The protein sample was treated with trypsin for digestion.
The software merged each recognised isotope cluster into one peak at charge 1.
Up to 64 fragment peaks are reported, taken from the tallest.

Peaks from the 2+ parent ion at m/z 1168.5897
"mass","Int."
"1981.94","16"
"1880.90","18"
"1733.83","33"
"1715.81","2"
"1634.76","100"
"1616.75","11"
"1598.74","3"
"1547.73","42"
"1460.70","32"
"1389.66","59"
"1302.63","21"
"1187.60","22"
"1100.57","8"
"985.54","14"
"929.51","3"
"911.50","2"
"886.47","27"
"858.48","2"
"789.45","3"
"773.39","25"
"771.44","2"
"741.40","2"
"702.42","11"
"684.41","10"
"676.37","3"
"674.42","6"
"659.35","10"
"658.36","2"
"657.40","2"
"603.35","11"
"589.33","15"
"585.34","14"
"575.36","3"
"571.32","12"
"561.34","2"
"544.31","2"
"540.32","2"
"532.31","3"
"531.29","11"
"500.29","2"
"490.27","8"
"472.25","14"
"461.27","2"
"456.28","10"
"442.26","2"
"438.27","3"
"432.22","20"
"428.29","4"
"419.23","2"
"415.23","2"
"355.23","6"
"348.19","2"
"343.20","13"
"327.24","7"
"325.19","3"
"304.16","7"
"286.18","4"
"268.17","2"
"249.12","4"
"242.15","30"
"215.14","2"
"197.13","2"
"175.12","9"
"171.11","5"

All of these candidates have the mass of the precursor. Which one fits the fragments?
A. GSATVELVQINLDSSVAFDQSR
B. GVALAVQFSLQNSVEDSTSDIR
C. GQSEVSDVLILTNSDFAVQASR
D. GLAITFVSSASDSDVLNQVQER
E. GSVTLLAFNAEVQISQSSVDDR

Option: D; peptide: GLAITFVSSASDSDVLNQVQER. b and y ions matched: 1 for A, 2 for B, 1 for C, 25 for D and 3 for E.

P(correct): 0.99
Ions assigned: 1634.76 (y15+); 1389.66 (y12+); 1547.73 (y14+); 1733.83 (y16+); 1460.70 (y13+); 242.15 (b3+); 886.47 (y7+); 773.39 (y6+); 1187.60 (y10+); 1302.63 (y11+); 432.22 (y3+); 1880.90 (y17+); 1981.94 (y18+); 985.54 (y8+); 585.34 (b6-H2O+); 603.35 (b6+); 1616.75 (y15-H2O+); 702.42 (b7+); 531.29 (y4+); 684.41 (b7-H2O+); 659.35 (y5+); 456.28 (b5+); 175.12 (y1+); 1100.57 (y9+); 304.16 (y2+); 327.24 (a4+); 674.42 (a7+); 355.23 (b4+); 171.11 (b2+); 286.18 (internal AIT); 428.29 (a5+); 249.12 (internal TF); 789.45 (b8+); 929.51 (b10-H2O+); 575.36 (a6+); 438.27 (b5-H2O+); 771.44 (b8-H2O+); 1715.81 (y16-H2O+); 348.19 (internal TFV); 461.27 (internal ITFV); 215.14 (internal IT); 858.48 (b9-H2O+); 268.17 (internal AIT-H2O); 197.13 (internal IT-H2O)